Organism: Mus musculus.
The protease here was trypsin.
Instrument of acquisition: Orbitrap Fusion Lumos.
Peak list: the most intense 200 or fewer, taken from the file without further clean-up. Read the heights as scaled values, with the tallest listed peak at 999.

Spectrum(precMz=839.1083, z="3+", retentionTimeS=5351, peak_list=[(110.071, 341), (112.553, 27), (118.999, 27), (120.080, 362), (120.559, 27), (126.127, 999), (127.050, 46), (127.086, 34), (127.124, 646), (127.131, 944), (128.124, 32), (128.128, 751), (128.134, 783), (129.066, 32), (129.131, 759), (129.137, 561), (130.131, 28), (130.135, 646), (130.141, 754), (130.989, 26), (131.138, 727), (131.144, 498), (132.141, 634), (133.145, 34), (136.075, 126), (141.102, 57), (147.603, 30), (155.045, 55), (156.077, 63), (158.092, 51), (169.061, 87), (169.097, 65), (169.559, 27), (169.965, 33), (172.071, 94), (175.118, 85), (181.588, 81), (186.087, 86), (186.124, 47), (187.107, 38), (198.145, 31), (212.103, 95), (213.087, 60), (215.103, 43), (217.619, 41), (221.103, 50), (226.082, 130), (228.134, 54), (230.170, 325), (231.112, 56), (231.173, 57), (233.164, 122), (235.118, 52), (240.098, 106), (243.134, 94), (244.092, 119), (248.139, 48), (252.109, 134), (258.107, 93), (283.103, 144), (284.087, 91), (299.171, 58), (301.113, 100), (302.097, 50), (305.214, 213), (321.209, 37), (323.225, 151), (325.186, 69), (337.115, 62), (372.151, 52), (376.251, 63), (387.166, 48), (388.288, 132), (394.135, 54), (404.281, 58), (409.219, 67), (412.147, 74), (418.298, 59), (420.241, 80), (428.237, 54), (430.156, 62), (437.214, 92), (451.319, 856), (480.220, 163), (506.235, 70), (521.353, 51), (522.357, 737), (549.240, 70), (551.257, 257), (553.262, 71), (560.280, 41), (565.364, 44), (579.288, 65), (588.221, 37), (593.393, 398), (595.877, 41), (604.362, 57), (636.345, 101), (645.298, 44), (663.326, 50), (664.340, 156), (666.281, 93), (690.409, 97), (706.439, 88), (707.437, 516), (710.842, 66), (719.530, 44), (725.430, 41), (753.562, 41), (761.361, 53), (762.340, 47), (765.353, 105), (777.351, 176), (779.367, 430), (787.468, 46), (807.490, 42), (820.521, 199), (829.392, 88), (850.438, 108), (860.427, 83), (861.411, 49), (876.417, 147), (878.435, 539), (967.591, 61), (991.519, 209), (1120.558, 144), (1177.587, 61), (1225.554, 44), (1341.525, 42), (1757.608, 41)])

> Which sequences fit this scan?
{"LGEHNIDVLEGNEQFINAAK[TMTpro]": "99%"}

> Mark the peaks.
y1+ = 451.319, y2+ = 522.357, y3+ = 593.393, y4+ = 707.437, y5+ = 820.521, y6+ = 967.591, b4+ = 437.214, b5+ = 551.257, b6+ = 664.340, b7+ = 779.367, b8+ = 878.435, b9+ = 991.519, b10+ = 1120.558, b11+ = 1177.587, b13++ = 710.842, y4-NH3+ = 690.409, b7-H2O+ = 761.361, b7-NH3+ = 762.340, b8-H2O+ = 860.427, b8-NH3+ = 861.411, a4+ = 409.219, a6+ = 636.345, a8+ = 850.438, NA-CO internal = 158.092, GN internal = 172.071, NA internal = 186.087, DV-CO internal = 187.107, DV internal = 215.103, NE-H2O internal = 226.082, NI internal = 228.134, EQ-H2O internal = 240.098, LE internal = 243.134, NE internal = 244.092, HN internal = 252.109, EQ internal = 258.107, EGN-H2O internal = 283.103, INA internal = 299.171, EGN internal = 301.113, NEQ internal = 372.151, EGNE internal = 430.156, HNID internal = 480.220, imm H = 110.071, imm F = 120.080, tag ion = 305.214, reporter ion = 126.127, reporter ion = 127.124, reporter ion = 127.131, reporter ion = 128.124, reporter ion = 128.128, reporter ion = 128.134, reporter ion = 129.131, reporter ion = 129.137, reporter ion = 130.131, reporter ion = 130.135, reporter ion = 130.141, reporter ion = 131.138, reporter ion = 131.144, reporter ion = 132.141, reporter ion = 133.145

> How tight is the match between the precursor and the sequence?
We calculate m/z 839.1086, so the error is -0.3 ppm.

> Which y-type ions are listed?
y1, y2, y3, y4, y5 and y6.

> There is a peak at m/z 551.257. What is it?
m/z 551.257: b5+, the first 5 residues (LGEHN), charge 1+.

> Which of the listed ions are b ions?
b4, b5, b6, b7, b8, b9, b10, b11 and b13.